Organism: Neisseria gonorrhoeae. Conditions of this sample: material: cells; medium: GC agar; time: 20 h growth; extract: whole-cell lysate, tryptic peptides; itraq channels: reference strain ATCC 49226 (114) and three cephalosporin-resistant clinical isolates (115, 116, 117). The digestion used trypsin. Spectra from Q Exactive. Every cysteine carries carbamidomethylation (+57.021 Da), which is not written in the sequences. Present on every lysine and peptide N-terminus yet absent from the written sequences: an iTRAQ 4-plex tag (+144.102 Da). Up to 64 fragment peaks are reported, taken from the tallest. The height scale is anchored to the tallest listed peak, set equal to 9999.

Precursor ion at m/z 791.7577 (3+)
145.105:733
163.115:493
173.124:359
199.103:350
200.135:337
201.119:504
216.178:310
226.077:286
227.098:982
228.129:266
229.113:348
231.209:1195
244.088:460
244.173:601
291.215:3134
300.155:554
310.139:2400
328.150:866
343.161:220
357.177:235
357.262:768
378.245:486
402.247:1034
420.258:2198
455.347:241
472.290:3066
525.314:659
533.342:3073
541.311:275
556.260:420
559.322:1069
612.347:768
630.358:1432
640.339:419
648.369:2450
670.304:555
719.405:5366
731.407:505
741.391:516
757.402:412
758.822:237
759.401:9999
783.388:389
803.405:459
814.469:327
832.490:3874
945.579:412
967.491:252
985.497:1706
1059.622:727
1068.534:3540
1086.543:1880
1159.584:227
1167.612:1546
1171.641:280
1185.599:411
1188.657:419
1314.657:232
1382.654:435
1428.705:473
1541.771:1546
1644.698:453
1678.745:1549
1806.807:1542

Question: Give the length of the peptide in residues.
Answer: The peptide has 19 residues.

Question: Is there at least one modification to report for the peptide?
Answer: Yes. Modification entry: deamidation on N3.

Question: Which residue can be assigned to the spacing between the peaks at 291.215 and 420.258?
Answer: Taking the difference yields 129.043, in agreement with glutamate (E), residue mass 129.043.

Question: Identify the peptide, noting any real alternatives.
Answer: VLN[Deamidated]SAEPETVENLIADIEK
Conf.: 99%

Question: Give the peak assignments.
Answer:
y1: 291.215
y2: 420.258
y3: 533.342
y4: 648.369
y5: 719.405
y6: 832.490
y7: 945.579
y8: 1059.622
y9: 1188.657
b2: 357.262
b3: 472.290
b4: 559.322
b5: 630.358
b6: 759.401
b8: 985.497
b9: 1086.543
b11: 1314.657
b12: 1428.705
b13: 1541.771
y2-H2O: 402.247
y9-NH3: 1171.641
b4-H2O: 541.311
b5-H2O: 612.347
b6-H2O: 741.391
b8-H2O: 967.491
b9-H2O: 1068.534
b10-H2O: 1167.612
a6: 731.407
internal IAD: 300.155
internal PET-H2O: 310.139
internal PET: 328.150
internal VEN: 343.161
internal ENL: 357.177
internal PETVE: 556.260
internal PETVEN: 670.304

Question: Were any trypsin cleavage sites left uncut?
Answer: There are none.